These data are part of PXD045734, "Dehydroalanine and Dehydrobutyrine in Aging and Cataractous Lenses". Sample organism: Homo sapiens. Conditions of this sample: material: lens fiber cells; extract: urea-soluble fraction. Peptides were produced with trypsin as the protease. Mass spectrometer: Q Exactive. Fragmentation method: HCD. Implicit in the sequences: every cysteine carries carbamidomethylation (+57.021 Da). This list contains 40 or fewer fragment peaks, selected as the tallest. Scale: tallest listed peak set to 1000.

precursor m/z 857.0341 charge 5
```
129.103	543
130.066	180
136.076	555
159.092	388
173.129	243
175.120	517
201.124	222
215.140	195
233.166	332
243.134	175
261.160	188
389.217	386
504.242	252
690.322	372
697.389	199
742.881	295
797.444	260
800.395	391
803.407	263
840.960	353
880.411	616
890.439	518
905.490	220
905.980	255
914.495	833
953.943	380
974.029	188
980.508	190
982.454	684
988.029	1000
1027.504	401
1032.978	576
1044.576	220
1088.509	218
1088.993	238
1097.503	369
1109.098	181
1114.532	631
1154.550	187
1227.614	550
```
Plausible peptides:
1) TGVKEVARKYNYIASFFIETGFCDSGILSHSLWDVDR (good, 90%)
Modified residues: only the fixed ones
Calculated mass: 4280.1001 Da
Mass error: +7.9 ppm
Intensity explained: 88%
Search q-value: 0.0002
Protein: Lengsin (LGSN, Q5TDP6)
Taxon: Homo sapiens
Observed mass: 4280.134 Da
Annotation:
  175.120 y1
  389.217 y3
  504.242 y4
  690.322 y5
  803.407 y6
  890.439 y7
  1027.504 y8
  1114.532 y9
  1227.614 y10
  742.881 y13++
  800.395 y14++
  880.411 y15++
  953.943 y16++
  982.454 y17++
  1032.978 y18++
  1097.503 y19++
  797.444 b14++
  840.960 b15++
  914.495 b16++
  988.029 b17++
  1044.576 b18++
  1109.098 b19++
  1088.993 y19-NH3++
  905.490 b16-H2O++
  905.980 b16-NH3++
  173.129 internal LS-CO
  201.124 internal LS
  215.140 internal IE-CO
  233.166 internal FI-CO
  243.134 internal IE
  261.160 internal FI
  136.076 imm(Y)
  159.092 imm(W)